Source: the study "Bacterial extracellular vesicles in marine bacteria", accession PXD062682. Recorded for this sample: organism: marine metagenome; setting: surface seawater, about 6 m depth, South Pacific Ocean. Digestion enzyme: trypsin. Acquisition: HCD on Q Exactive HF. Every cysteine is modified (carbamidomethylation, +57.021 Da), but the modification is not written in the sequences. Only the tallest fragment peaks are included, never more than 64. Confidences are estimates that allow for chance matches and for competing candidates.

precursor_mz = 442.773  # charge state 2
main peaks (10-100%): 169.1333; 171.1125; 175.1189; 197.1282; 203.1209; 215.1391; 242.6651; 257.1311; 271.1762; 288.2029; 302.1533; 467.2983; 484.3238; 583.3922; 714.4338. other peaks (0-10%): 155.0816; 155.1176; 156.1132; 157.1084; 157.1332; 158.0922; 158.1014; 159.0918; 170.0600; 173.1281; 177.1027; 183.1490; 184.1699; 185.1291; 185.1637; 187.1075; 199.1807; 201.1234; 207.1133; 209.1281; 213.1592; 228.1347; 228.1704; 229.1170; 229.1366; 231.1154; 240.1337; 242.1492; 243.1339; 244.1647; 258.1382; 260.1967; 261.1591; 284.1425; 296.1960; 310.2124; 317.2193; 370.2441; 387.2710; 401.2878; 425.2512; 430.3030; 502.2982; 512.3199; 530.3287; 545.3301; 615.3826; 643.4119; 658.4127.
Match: GLMVPVIR, moderate or GLMVPIVR, very low
Another sequence also explains some of the peaks.
Fragment annotation for the first candidate:
175.1189 y1
288.2029 y2
387.2710 y3
484.3238 y4
242.6651 y4^2
583.3922 y5
714.4338 y6
171.1125 b2
302.1533 b3
157.1084 y1-H2O
158.0922 y1-NH3
271.1762 y2-NH3
370.2441 y3-NH3
467.2983 y4-NH3
284.1425 b3-H2O
169.1333 int(VP-CO)
185.1637 int(VI-CO)
197.1282 int(VP)
203.1209 int(MV-CO)
213.1592 int(VI)
231.1154 int(MV)
296.1960 int(VPV)
310.2124 int(PVI)